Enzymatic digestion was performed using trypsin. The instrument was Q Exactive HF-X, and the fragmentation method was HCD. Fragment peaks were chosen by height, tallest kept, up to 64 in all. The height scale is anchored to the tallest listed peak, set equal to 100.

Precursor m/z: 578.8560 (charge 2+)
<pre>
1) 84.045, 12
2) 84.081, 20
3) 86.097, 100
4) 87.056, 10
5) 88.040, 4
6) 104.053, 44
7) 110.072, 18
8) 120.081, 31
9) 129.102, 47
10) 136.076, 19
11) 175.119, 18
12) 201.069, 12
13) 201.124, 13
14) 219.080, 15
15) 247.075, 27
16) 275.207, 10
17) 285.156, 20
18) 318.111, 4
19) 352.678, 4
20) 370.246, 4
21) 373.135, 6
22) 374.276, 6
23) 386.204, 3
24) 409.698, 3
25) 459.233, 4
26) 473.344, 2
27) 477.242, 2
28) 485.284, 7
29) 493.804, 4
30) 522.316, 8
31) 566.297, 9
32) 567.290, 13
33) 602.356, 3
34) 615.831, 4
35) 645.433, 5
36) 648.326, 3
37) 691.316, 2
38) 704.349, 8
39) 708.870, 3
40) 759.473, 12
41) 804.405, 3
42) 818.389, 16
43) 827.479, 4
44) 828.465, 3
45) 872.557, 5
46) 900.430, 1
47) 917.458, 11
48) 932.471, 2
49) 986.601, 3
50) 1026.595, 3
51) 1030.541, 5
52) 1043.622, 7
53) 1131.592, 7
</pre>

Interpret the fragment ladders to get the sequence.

Precursor m/z 578.8560 at 2+ works out to 1155.697 Da neutral mass.

Beginning at water plus a proton (19.018), read the y ions from the C-terminus:
y2 275.207: +256.189 = perhaps K + K
y3 374.276: +99.069 = V
y4 473.344: +99.068 = V
y6 645.433: +172.089 = possibly A + T
y7 759.473: +114.040 = N
y8 872.557: +113.084 = L/I
y9 986.601: +114.044 = N
y10 1043.622: +57.021 = G
What remains between the final y ion and the whole peptide (MH+)? 113.08 = L/I

Reading, N- to C-terminus: LGNLN<gap 172.089>VV<gap 256.189> (unresolved stretches are given as masses). L stands for leucine or isoleucine, which have the same mass.

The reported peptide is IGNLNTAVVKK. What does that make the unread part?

TA weighs 172.085, for the gap of 172.089.
KK weighs 256.190, for the gap of 256.189.
Whole peptide: calculated 1155.698 Da, measured 1155.697.

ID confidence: very strong
Interpreted peaks: 84.081 (immonium K-17); 86.097 (immonium L/I); 87.056 (immonium N); 129.102 (y1-18); 275.207 (y2); 285.156 (b3); 374.276 (y3); 386.204 (internal NTAV); 473.344 (y4); 493.804 (y9^2); 522.316 (y10^2); 645.433 (y6); 759.473 (y7); 872.557 (y8); 986.601 (y9); 1026.595 (y10-17); 1043.622 (y10)